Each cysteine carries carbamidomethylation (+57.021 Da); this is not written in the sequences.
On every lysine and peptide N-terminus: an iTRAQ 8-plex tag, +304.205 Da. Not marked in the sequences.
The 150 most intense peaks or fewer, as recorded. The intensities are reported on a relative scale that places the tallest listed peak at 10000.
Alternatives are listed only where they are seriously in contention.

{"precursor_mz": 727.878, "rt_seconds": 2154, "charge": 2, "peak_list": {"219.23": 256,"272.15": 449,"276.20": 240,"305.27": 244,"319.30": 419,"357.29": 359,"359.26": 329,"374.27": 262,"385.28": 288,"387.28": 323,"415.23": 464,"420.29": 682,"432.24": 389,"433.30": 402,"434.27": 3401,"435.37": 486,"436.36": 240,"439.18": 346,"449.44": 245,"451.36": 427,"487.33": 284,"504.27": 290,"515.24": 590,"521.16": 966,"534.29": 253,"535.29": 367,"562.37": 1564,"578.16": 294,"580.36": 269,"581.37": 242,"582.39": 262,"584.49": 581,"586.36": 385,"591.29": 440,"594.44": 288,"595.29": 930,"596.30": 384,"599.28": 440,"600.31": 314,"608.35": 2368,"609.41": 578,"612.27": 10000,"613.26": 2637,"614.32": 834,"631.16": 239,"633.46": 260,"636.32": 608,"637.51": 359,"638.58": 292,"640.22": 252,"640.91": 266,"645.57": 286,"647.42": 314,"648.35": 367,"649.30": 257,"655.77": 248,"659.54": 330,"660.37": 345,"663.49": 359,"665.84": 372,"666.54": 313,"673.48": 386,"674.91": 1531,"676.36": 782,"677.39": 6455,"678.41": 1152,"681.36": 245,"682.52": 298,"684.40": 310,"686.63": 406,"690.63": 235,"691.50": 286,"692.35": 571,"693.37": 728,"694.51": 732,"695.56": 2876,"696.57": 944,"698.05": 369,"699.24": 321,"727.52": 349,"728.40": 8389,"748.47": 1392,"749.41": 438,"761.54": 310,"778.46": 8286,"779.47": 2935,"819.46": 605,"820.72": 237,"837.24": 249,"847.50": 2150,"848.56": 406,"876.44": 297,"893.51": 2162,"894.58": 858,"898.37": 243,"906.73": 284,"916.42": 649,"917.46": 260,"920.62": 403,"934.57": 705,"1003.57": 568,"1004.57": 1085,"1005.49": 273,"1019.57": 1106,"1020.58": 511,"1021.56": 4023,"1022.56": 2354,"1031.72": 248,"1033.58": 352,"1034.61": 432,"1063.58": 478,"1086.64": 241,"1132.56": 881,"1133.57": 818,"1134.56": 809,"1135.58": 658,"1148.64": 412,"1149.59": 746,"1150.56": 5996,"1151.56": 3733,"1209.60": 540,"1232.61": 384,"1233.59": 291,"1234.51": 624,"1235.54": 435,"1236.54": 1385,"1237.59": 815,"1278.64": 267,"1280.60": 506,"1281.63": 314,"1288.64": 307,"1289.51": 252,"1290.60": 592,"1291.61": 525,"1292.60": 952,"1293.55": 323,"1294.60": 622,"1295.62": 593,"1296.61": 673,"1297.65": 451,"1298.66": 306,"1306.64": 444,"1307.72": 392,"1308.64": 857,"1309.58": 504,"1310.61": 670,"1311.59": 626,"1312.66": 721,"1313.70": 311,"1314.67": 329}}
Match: EQDAVSFQAR
Confidence: 0.99
Alternatives: none in contention
Formula: C55[13C]7H99N18[15N]O21 | Theoretical neutral mass: 1453.7468 Da | Explained intensity: 35% | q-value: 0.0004 | Measured neutral mass: 1453.741 Da | Order not fixed by the main ion series: none
Ion assignments: y3 +QAR (374.27); y5 +SF (608.35); y7 +AV (778.46); y8 +D (893.51); y9 +Q (1021.56); b1 +E (434.27); b2 +Q (562.37); b3 +D (677.39); b4 +A (748.47); b5 +V (847.50); b6 +S (934.57); b8 +FQ (1209.60); b9 +A (1280.60); y4-NH3 (504.27); y5-NH3 (591.29); y8-NH3 (876.44); y9-H2O (1003.57); y9-NH3 (1004.57); b3-NH3 (660.37); b7-H2O (1063.58); b1 iso1 (435.37); y5 iso1 (609.41); b3 iso1 (678.41); b4 iso1 (749.41); y7 iso1 (779.47); b5 iso1 (848.56); y8 iso1 (894.58); y9-NH3 iso1 (1005.49); y9 iso1 (1022.56); b9 iso1 (1281.63)

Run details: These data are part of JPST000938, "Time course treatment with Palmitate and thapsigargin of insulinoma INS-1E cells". Organism(s): Rattus rattus. The sample: material: INS-1E insulinoma cells; strain: INS-1E. Enzyme used for proteolysis: trypsin. Acquisition: CID on LTQ Orbitrap Velos. Fragment masses are of low resolution, good to about 0.5 m/z.